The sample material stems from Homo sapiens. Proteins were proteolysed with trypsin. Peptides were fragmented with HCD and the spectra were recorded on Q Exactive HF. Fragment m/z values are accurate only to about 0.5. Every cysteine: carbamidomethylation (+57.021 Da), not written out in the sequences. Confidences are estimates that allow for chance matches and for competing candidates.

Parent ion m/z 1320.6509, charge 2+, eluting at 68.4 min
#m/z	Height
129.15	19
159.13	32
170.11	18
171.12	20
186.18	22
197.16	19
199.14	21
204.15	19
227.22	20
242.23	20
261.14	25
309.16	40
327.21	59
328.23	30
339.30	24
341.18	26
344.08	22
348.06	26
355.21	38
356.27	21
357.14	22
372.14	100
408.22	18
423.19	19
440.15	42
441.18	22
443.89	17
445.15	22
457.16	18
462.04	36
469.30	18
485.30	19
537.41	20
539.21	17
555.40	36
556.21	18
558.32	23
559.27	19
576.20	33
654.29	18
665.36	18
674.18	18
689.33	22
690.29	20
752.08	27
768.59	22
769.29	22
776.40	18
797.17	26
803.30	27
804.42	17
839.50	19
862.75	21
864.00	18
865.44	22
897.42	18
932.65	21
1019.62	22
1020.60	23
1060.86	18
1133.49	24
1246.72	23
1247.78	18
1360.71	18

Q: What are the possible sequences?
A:
  WGQLPTQLDQNLLNSENLNNNSK (99%)

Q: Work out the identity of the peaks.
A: b3+ 372.14; b3-NH3+ 355.21; y4+ 462.04; y5+ 576.20; y7+ 803.30; y3+ 348.06; y10+ 1133.49; y4-NH3+ 445.15; y6+ 689.33; a3+ 344.08; b4+ 485.30; b6-H2O+ 665.36; a4+ 457.16; y7+ M+1 804.42

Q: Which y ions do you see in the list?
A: y3, y4, y5, y6, y7 and y10.

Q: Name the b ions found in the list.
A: b3 and b4.

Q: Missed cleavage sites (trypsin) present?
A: The peptide contains none.

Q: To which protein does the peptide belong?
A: Protein phosphatase Slingshot homolog 1 (SSH1, Q8WYL5), residues 601 to 623.